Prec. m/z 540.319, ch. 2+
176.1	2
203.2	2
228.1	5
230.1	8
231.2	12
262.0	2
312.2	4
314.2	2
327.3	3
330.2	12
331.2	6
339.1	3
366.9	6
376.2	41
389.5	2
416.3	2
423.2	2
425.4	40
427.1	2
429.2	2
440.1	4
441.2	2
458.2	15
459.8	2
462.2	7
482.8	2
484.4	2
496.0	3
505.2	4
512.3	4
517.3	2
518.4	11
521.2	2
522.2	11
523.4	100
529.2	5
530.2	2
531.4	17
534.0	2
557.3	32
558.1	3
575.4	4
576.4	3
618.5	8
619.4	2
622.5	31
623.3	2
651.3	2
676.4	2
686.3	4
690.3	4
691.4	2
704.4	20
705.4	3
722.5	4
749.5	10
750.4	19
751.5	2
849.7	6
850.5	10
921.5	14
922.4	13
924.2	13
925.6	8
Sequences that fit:
1. TEVQVFK[TMT6plex] | secure
Modifications: a TMT 6/10/11-plex tag on K7
Elemental formula: C47[13C]4H83N10[15N]O14
Bond coverage: 5 of 6
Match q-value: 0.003
Residues whose order the peaks leave open: T1-E2
Ion assignments: {"b2": 231.2, "b3-H2O": 312.2, "b3": 330.2, "y1": 376.2, "y5^2": 425.4, "b4-H2O": 440.1, "b4": 458.2, "y2": 523.4, "precursor-H2O^2": 531.4, "b5": 557.3, "b5 13C": 558.1, "y3": 622.5, "y3 13C": 623.3, "b6-H2O": 686.3, "b6": 704.4, "b6 13C": 705.4, "y4": 750.4, "y4 13C": 751.5, "y5": 849.7}

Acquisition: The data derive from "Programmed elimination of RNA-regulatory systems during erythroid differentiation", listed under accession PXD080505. Species listed for the study: Homo sapiens and Mus musculus. The sample: material: sorted blood reticulocytes; method: TMT multiplexed, SPS-MS3 with FAIMS; fraction: BPRP fraction 10. Proteolysis was carried out with trypsin. These are CID spectra. Fragment m/z values are accurate only to about 0.5.